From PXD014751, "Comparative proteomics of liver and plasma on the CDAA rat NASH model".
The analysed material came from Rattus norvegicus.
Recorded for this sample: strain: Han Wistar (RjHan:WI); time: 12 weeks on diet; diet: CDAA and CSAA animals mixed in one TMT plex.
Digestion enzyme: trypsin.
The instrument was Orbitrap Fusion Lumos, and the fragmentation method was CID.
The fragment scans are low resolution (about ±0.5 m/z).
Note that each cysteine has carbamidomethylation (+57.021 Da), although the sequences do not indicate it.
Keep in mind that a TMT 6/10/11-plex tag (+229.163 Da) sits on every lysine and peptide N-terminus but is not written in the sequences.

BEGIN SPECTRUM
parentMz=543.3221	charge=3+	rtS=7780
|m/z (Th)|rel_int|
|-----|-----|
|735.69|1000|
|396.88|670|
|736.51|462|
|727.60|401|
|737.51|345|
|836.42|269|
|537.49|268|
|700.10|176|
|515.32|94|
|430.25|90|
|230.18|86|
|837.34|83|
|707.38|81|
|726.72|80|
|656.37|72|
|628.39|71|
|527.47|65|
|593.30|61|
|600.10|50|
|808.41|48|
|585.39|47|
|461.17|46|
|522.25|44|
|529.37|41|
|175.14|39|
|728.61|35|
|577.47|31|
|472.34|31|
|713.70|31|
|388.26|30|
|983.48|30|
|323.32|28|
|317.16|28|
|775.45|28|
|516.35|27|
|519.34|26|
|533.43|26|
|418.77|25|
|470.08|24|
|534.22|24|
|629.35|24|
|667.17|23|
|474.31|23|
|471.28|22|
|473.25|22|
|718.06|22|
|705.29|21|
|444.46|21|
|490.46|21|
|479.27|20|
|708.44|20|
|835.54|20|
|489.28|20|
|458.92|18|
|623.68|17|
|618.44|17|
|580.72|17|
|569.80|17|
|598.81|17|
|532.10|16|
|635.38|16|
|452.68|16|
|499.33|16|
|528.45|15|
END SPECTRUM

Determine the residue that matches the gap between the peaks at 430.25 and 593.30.
The difference is 163.05, which corresponds to tyrosine (Y), residue mass 163.06.

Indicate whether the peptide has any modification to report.
Nope.

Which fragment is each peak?
175.14 y1 +R; 396.88 y4 2+ +FLK; 656.37 y8 2+; 317.16 b1 +S; 430.25 b2 +I; 593.30 b3 +Y; 707.38 b4 +N; 836.42 b5 +E; 418.77 b5 2+; 983.48 b6 +F; 727.60 b8 2+ +LK; 515.32 y2-NH3; 628.39 y3-NH3; 775.45 y4-NH3; 537.49 prec-H2O 3+; 516.35 y2-NH3 isotope; 629.35 y3-NH3 isotope; 708.44 b4 isotope; 837.34 b5 isotope

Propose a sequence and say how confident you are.
1. SIYNEFLKR: firm, 99%

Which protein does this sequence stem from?
2-aminomuconic semialdehyde dehydrogenase (Aldh8a1, D3ZXY4), residues 298 to 306; the same sequence is also encoded elsewhere (other genes: 1).

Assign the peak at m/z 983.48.
m/z 983.48: b6, the first 6 residues (SIYNEF), charge 1+.

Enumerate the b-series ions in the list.
b1, b2, b3, b4, b5, b6 and b8.

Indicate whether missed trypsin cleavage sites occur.
1, C-terminal to K8.